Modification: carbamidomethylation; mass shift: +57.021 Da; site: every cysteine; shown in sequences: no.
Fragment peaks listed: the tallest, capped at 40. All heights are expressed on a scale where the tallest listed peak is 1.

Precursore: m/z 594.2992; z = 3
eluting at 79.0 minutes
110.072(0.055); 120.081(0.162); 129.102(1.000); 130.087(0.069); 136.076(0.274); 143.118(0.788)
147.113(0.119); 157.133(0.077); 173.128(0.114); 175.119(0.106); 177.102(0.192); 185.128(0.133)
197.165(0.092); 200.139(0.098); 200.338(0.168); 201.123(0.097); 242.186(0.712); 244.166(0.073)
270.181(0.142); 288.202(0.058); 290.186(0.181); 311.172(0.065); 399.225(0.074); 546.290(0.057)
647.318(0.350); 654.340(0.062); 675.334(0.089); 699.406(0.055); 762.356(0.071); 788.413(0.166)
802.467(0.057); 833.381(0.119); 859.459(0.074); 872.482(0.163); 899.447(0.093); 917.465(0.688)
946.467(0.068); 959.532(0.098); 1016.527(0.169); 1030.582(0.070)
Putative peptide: no confident match
Measured neutral mass: 1779.876 Da

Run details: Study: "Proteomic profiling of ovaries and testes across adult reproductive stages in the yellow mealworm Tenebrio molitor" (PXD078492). Species sampled: Tenebrio molitor. Recorded for this sample: material: ovary; time: 1 days post-eclosion. Enzymatic digestion was performed using trypsin. The mass spectrometer used was Q Exactive HF, with HCD as the fragmentation method.